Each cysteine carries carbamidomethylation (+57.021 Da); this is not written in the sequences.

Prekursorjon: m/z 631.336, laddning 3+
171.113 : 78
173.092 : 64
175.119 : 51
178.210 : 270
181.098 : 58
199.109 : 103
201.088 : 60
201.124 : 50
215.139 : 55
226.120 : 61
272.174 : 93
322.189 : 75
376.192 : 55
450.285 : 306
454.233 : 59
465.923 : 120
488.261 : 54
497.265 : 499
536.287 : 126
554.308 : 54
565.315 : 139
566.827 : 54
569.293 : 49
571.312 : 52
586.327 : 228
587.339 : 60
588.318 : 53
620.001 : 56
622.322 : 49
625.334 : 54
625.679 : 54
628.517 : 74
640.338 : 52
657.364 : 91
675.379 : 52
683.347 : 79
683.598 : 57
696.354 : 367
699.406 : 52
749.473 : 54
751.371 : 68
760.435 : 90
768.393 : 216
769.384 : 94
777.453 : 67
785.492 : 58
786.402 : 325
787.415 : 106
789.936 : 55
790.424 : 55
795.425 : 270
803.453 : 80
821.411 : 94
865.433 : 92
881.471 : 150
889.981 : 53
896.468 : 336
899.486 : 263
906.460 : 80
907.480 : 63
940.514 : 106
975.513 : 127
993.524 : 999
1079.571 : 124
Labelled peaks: 171.11 int(PT-CO), 173.09 a2+, 181.10 int(PT-H2O), 199.11 int(PT), 201.09 b2+, 201.12 int(TV), 450.29 y3+, 488.26 y8-H2O++, 497.27 y8++, 565.32 y4+, 571.31 b5+, 625.33 precursor-H2O+++, 640.34 b6-H2O+, 696.35 y5+, 768.39 b7-H2O+, 769.38 b7-NH3+, 786.40 b7+, 795.43 y6+, 881.47 b8-H2O+, 896.47 y7+, 899.49 b8+, 975.51 y8-H2O+, 993.52 y8+, 1079.57 b10-H2O+
Sequence: EALKESQLPTVMDFRK, probability 0.99
Chemical formula: C83H138N22O26S
Monoisotopic mass: 1890.9873 Da
Matched intensity: 61%

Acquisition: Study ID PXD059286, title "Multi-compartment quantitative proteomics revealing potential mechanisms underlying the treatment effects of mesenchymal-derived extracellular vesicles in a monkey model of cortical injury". organism=Macaca mulatta. Digestion enzyme: trypsin. Which instrument and fragmentation? Orbitrap Fusion Lumos and HCD.